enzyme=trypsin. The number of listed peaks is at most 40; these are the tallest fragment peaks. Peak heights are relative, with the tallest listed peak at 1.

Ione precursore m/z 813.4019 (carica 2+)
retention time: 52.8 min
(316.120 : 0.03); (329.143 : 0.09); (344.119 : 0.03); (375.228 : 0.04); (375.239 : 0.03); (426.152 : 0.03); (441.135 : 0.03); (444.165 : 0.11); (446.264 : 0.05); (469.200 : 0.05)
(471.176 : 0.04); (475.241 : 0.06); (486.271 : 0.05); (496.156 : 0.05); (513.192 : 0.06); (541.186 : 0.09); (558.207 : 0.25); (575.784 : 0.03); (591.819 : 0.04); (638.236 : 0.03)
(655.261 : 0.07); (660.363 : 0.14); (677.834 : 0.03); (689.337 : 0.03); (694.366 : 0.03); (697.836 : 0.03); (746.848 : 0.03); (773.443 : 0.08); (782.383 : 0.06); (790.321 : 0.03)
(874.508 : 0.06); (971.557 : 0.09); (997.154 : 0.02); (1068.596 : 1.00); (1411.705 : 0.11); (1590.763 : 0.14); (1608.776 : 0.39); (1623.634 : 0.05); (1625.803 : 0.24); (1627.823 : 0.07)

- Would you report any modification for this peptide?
  None to report.

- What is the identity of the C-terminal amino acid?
  Arginine, i.e. R.

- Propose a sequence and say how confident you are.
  {"DVNDNPPTLDVASLR": "99%"}

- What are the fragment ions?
  y3 = 375.239, y4 = 446.264, y6 = 660.363, y7 = 773.443, y8 = 874.508, y9 = 971.557, y9²⁺ = 486.271, y10 = 1068.596, y11²⁺ = 591.819, y13 = 1411.705, b3 = 329.143, b4 = 444.165, b5 = 558.207, b6 = 655.261, y13-NH3²⁺ = 697.836, b4-H2O = 426.152, b5-NH3 = 541.186, b6-NH3 = 638.236, precursor = 1625.803, internal NDN = 344.119

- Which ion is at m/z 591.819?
  You are looking at y11²⁺ at m/z 591.819, which corresponds to the last 11 residues (NPPTLDVASLR), charge 2+.

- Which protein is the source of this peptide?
  Cadherin-related family member 2 (CDHR2, Q9BYE9, Homo sapiens), residues 800 to 814.